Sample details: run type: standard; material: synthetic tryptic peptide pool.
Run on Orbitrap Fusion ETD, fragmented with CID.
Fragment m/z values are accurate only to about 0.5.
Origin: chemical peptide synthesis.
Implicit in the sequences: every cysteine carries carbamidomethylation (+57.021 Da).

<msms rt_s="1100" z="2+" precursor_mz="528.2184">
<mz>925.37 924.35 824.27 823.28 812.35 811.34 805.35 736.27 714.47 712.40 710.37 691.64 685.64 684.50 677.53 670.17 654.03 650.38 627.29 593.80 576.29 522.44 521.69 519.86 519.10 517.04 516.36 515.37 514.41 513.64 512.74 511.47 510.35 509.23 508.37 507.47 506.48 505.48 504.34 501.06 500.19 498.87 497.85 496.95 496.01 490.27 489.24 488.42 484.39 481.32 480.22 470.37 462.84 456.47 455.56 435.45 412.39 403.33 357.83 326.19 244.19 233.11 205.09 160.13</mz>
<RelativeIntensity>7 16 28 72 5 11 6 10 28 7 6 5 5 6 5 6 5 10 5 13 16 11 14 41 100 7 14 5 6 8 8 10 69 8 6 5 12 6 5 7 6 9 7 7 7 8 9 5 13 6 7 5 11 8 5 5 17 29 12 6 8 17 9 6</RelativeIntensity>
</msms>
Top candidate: MTSCSYVAH (99%)
Modified residues: only the fixed ones
Elemental formula: C43H66N12O15S2
Theoretical neutral mass: 1054.4212 Da
Mass error: +1.0 ppm
Share of listed intensity explained: 45%
Bond coverage: 6 of 8
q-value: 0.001
Fragment annotation:
205.09,a2
233.11,b2
326.19,y3
403.33,y7-H2O^2+
412.39,y7^2+
462.84,y8^2+
480.22,b4
489.24,y4
519.10,p-H2O^2+
576.29,y5
736.27,y6
805.35,y7-H2O
811.34,b7-H2O
812.35,b7-H2O 13C
823.28,y7
824.27,y7 13C
924.35,y8
925.37,y8 13C